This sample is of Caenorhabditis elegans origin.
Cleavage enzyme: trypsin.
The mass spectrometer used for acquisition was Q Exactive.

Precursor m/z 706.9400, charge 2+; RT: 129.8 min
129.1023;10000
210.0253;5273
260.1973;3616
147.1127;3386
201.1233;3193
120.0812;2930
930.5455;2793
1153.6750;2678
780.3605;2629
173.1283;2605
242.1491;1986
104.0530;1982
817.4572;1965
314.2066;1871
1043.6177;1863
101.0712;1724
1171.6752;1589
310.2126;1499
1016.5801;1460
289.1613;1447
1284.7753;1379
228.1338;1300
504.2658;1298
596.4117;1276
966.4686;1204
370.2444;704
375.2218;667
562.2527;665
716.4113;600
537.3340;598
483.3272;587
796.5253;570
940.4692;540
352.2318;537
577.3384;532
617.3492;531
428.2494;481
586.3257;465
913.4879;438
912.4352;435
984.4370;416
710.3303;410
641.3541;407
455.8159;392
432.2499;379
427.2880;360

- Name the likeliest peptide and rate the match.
  KLQIITVIEDLK (99%)

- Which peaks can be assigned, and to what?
  101.0712 imm(Q), 129.1023 y1-H2O, 147.1127 y1, 260.1973 y2, 314.2066 int ITV, 352.2318 b3-H2O, 370.2444 b3, 375.2218 y3, 427.2880 int IITV, 483.3272 b4, 504.2658 y4, 577.3384 b10^2, 596.4117 b5, 617.3492 y5, 716.4113 y6, 796.5253 b7, 817.4572 y7, 930.5455 y8, 1043.6177 y9, 1153.6750 b10, 1171.6752 y10, 1284.7753 y11

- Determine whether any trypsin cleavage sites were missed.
  Yes, 1; the enzyme did not cut after K1.

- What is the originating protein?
  Probable elongation factor 1-beta/1-delta 1 (eef-1B.1, P34460), residues 173 to 184 (not unique: other genes encoding it, 1).

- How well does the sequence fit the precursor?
  +0.3 ppm, based on a calculated m/z of 706.9398.

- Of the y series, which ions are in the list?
  y1, y2, y3, y4, y5, y6, y7, y8, y9, y10 and y11.